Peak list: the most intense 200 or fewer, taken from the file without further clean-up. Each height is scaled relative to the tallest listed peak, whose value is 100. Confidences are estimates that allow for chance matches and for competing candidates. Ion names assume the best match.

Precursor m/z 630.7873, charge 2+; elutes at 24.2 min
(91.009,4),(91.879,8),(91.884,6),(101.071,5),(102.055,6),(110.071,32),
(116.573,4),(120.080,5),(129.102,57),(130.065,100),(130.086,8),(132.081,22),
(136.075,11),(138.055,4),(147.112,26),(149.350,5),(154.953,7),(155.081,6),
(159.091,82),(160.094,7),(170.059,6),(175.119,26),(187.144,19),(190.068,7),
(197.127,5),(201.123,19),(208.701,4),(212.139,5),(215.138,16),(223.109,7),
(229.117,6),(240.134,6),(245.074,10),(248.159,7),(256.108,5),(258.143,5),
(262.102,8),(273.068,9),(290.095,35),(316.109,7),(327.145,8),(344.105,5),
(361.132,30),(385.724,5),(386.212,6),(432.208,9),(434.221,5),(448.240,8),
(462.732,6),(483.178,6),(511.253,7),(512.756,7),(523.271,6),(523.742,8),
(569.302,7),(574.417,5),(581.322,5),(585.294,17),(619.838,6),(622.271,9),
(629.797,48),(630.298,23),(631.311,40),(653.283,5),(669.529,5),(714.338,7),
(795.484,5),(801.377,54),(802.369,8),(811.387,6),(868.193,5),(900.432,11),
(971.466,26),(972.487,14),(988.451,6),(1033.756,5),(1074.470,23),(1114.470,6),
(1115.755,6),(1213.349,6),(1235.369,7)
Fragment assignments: 147.112 -> y1, 248.159 -> y2, 448.240 -> y4, 585.294 -> y5, 714.338 -> y6, 801.377 -> y7, 900.432 -> y8, 971.466 -> y9, 1074.470 -> y10, 290.095 -> b2, 361.132 -> b3, 1114.470 -> b10, 129.102 -> y1-H2O, 130.086 -> y1-NH3, 262.102 -> a2, 622.271 -> precursor-NH3++, 240.134 -> int(AVS-H2O), 258.143 -> int(AVS), 483.178 -> int(SEHE), 102.055 -> immonium E, 110.071 -> immonium H, 159.091 -> immonium W, 160.094 -> immonium W iso1
Ranking:
1. WCAVSEHEATK - secure, 99%
Mods: none
Theoretical neutral mass: 1259.5605 Da
Error: -0.3 ppm
Backbone bonds with an ion: 9 of 10
Protein: Serotransferrin (TF, P02787)
Location: 27-37
Precursor neutral mass: 1259.560 Da

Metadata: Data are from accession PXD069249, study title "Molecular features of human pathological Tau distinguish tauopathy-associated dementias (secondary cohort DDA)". Organism of origin: Homo sapiens. The sample: material: brain tissue, Brodmann area 39; extract: sarkosyl-insoluble fraction; clinical group: progressive supranuclear palsy. The digestion used trypsin. Recorded with HCD fragmentation (instrument: Q Exactive HF).